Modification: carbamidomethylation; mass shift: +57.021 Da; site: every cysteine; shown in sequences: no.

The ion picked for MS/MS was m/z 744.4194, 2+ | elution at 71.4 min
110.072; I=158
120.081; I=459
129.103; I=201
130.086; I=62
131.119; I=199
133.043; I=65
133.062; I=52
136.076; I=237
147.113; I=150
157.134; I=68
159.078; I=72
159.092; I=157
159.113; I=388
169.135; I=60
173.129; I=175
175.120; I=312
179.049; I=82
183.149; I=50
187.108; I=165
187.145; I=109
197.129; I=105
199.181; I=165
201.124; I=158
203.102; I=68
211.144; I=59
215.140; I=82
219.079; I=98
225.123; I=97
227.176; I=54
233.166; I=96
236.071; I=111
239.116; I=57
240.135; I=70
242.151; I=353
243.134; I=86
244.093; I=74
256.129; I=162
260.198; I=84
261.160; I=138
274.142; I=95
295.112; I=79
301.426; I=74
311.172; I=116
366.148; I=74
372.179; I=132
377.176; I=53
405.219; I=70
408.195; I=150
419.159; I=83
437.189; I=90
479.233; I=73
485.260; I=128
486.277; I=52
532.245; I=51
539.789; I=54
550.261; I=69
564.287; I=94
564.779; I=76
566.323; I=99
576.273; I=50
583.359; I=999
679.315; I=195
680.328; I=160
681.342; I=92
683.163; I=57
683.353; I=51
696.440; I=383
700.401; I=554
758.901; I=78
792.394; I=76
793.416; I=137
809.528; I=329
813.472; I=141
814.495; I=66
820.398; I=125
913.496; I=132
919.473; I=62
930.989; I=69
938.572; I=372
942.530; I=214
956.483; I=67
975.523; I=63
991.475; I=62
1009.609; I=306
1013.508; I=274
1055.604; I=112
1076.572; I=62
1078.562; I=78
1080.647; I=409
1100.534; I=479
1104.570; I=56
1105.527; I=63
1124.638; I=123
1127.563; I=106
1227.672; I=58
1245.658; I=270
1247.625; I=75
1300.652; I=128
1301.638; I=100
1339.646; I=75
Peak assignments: {"175.120": "y1 +R", "583.359": "y5", "696.440": "y6 +L", "809.528": "y7 +I", "938.572": "y8 +E", "1009.609": "y9 +A", "1080.647": "y10 +A", "1227.672": "y11 +M[Oxidation]", "261.160": "b2 +IF", "408.195": "b3 +M[Oxidation]", "479.233": "b4 +A", "679.315": "b6 +AE", "792.394": "b7 +I", "566.323": "y5-NH3", "233.166": "a2", "366.148": "FM[Oxidation]A internal", "419.159": "M[Oxidation]AAE internal", "437.189": "FM[Oxidation]AA internal", "120.081": "F immonium"}
Top candidate: IFM[Oxidation]AAEILPPTLR
Reliability: very strong
Lower-ranked matches: none found
Modifications: oxidation on M3 | Chemical formula: C69H114N16O18S | Monoisotopic mass: 1486.8218 Da | Precursor mass error: +1.7 ppm | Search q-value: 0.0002 | Precursor neutral mass: 1486.824 Da | Residues the ladder does not order: I1-F2, P9-L12

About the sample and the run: Sample source (organism): Danio rerio. Sample conditions: material: gastrointestinal tract. The proteins underwent trypsin digestion. Which instrument and fragmentation? Q Exactive HF and HCD.